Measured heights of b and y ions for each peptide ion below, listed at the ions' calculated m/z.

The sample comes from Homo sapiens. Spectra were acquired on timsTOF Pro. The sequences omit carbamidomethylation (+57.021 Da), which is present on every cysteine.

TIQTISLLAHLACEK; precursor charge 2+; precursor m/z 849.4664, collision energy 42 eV
444.245:999 b4
507.223:766 y4
828.403:552 y7
1254.688:433 y11
1078.625:290 b10
436.186:281 y3
757.366:281 y6
941.487:276 y8
757.445:238 b7
343.198:233 b3
620.307:224 y5
1355.735:224 y12
557.329:205 b5
276.155:166 y2
644.361:128 b6
1141.603:109 y10
941.567:100 b9
1054.571:100 y9
1262.747:48 b12

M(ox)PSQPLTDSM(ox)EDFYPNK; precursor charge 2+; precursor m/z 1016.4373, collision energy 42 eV
332.127:999 b3
460.186:732 b4
1362.552:673 y11
358.208:613 y3
245.095:594 b2
1475.636:544 y12
668.340:425 y5
521.272:356 y4
557.239:356 b5
670.323:326 b6
1572.689:237 y13
912.410:208 y7
1511.603:198 b13
1146.477:99 y9

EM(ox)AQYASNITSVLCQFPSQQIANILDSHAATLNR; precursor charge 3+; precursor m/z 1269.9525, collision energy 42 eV
797.313:999 b7
1048.548:965 y19++
975.014:880 y18++
1192.592:830 y21++
1392.708:762 y25++
911.356:745 b8
1024.440:728 b9
402.246:711 y3
1210.654:694 y11
1249.134:406 y22++
476.181:390 b4
574.331:390 y5
1449.250:203 y26++

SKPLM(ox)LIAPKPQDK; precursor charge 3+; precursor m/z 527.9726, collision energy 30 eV
487.251:999 y4
244.129:467 y4++
615.346:363 y5
356.703:351 y6++
1009.604:334 y9
635.365:314 y11++
578.823:301 y10++
262.140:281 y2
686.391:260 b6
712.399:256 y6
573.307:252 b5
392.222:235 y7++
1156.639:235 y10
683.892:231 y12++
718.403:227 b13++
799.475:161 b7
896.520:99 y8
390.198:41 y3
783.436:41 y7